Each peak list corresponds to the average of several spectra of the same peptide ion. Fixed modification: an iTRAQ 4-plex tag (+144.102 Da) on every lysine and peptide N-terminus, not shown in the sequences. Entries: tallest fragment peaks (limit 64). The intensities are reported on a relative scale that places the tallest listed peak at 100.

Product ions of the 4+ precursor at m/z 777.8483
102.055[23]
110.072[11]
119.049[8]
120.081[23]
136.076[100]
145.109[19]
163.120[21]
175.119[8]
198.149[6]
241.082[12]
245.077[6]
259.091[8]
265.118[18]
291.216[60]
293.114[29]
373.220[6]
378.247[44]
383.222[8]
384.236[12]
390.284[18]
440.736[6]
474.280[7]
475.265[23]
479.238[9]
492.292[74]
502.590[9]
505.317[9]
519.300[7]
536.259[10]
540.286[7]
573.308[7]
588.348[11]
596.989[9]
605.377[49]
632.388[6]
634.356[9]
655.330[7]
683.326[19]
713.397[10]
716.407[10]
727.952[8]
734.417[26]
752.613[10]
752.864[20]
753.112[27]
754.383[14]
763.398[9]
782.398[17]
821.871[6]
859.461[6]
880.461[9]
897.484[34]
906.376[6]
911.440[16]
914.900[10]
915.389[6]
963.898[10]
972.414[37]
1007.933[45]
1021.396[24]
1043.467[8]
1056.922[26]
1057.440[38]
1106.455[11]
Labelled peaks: 136.076 imm Y, 492.292 y3, 291.216 y1, 605.377 y4, 1007.933 b17-H3PO4 2+, 378.247 y2, 1057.440 b17 2+ M+1, 972.414 b16-H3PO4 2+, 897.484 y6, 293.114 int(YE), 734.417 y5, 1056.922 b17 2+, 1021.396 b16 2+, 120.081 imm F, 102.055 imm E, 475.265 y3-NH3, 683.326 b5, 145.109 cleaved tag, 265.118 int(YE-CO), 782.398 b6, 911.440 b7, 588.348 y4-NH3, 1106.455 b18 2+, 963.898 b15 2+, 914.900 b15-H3PO4 2+, 716.407 y5-H2O, 536.259 b4, 479.238 b3, 880.461 y6-NH3, 474.280 y3-H2O, 655.330 a5, 245.077 int(ED), 906.376 b14 2+, 440.736 y6-NH3 2+, 821.871 b13-H3PO4 2+, 915.389 b15-H3PO4 2+ M+1
Ranked matches:
1) NGYGFVEFEDS(+79.97)RDADDAVYELNSK | very high
Theoretical neutral mass: 3107.3641 Da
Backbone bonds with an ion: 15 of 23
Taxon: Mus musculus
Order not fixed by the main ion series: N1-Y3, F8-A14

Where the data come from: Sample source (organism): Mus musculus. Tandem mass spectra were obtained by HCD.